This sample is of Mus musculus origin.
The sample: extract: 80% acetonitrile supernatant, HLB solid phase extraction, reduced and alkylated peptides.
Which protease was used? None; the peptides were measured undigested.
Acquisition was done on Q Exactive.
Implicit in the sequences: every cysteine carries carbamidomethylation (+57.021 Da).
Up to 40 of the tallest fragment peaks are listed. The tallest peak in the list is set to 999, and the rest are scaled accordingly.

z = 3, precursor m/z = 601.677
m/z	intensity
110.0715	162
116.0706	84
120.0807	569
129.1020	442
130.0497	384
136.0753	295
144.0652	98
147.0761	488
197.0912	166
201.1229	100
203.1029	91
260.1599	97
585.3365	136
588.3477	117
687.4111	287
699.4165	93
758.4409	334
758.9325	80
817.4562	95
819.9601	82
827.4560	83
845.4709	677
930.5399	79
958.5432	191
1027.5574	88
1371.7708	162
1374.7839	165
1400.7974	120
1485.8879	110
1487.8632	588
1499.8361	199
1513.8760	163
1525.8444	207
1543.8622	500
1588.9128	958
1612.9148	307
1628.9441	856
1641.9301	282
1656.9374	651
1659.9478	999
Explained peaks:
y1: 147.0761
y2: 260.1599
y5: 588.3477
y6: 687.4111
y12: 1374.7839
y13: 1487.8632
y14: 1588.9128
y15: 1659.9478
b1: 144.0652
b5: 585.3365
b8: 958.5432
b12: 1371.7708
b14: 1543.8622
b15: 1656.9374
y1-NH3: 130.0497
y15-H2O: 1641.9301
b2-H2O: 197.0912
b9-H2O: 1027.5574
b14-H2O: 1525.8444
b15-H2O²⁺: 819.9601
a1: 116.0706
a8: 930.5399
a15: 1628.9441
internal LS: 201.1229
Imm-Y: 136.0753
Possible identities: {"(ac)-TATLRPYLSAVRATLQ": 0.99}
Modifications: acetylation on the N-terminus
Elemental formula: C80H135N23O24
Intensity explained: 70%
Cleavages seen: 11 of 15